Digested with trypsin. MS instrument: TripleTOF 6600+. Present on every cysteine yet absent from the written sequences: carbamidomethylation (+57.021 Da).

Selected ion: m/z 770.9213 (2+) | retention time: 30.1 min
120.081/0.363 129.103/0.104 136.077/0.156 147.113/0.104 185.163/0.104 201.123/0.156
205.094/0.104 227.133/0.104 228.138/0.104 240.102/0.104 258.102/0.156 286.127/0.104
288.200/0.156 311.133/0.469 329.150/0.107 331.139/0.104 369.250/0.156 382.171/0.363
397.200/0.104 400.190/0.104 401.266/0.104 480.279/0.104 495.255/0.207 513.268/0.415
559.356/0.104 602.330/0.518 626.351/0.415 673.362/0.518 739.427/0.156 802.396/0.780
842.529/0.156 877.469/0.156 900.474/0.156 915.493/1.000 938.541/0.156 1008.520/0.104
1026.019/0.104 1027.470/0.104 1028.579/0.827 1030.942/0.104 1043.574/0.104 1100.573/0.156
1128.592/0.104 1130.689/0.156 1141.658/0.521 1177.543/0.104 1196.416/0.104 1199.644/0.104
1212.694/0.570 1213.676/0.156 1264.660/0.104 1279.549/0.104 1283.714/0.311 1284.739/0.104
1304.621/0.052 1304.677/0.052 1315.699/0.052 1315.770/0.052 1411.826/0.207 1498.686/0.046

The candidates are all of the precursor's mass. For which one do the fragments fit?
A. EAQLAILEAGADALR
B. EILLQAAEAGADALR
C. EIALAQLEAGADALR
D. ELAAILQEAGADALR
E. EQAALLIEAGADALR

Candidate E: EQAALLIEAGADALR.

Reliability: confident
Peak assignments: y2 (288.200); y6 (602.330); y7 (673.362); y8 (802.396); y9 (915.493); y10 (1028.579); y11 (1141.658); y12 (1212.694); y13 (1283.714); b3 (329.150); b4 (400.190); b5 (513.268); b6 (626.351); b7 (739.427); b2-18 (240.102); b3-18 (311.133); b4-18 (382.171); b5-18 (495.255); int AALL (369.250)